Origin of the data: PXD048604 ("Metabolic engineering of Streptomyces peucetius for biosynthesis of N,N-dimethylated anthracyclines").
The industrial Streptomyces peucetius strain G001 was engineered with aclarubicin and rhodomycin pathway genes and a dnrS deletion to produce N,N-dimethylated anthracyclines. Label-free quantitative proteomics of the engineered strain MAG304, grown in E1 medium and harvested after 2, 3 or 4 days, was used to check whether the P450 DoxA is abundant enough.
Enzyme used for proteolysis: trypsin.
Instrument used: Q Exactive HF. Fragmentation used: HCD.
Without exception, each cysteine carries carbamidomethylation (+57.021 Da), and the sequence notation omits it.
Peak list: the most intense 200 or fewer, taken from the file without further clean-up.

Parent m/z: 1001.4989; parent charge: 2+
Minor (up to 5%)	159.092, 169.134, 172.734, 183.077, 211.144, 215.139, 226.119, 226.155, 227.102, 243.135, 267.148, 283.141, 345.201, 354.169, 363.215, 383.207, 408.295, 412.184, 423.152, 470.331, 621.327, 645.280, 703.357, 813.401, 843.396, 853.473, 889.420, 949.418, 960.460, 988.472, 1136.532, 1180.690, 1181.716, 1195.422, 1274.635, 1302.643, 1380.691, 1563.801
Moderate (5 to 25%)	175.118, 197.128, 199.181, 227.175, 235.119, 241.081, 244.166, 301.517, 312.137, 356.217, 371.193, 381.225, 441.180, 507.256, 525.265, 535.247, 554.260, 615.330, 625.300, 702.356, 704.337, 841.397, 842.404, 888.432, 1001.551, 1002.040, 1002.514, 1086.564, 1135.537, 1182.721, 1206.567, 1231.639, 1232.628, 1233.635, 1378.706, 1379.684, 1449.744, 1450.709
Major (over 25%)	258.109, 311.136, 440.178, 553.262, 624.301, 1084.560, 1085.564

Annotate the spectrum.
244.166 y2; 381.225 y3; 615.330 y5; 702.356 y6; 888.432 y7; 1084.560 y9; 1231.639 y10; 1378.706 y11; 1449.744 y12; 183.077 b2; 311.136 b3; 440.178 b4; 553.262 b5; 624.301 b6; 226.155 y2-18; 363.215 y3-18; 423.152 b4-17; 535.247 b5-18; 283.141 a3; 412.184 a4; 525.265 a5; 169.134 int. PV-28; 197.128 int. PV; 215.139 int. EL-28; 235.119 int. HP; 243.135 int. EL; 258.109 int. QE; 371.193 int. QEL; 383.207 int. PVW; 704.337 int. PVWSYA; 159.092 imm(W); 312.137 b3+i; 441.180 b4+i; 625.300 b6+i; 703.357 y6+i; 1085.564 y9+i; 1086.564 y9+2i

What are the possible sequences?
- [-17.0265]-QAQELAFFPVWSYAHPK	0.99

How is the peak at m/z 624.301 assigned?
Ion b6 is the peak at m/z 624.301: the first 6 residues (QAQELA), charge 1+.

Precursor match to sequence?
The computed m/z is 1001.4965; the error is therefore +2.4 ppm.

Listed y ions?
y2, y3, y5, y6, y7, y9, y10, y11 and y12.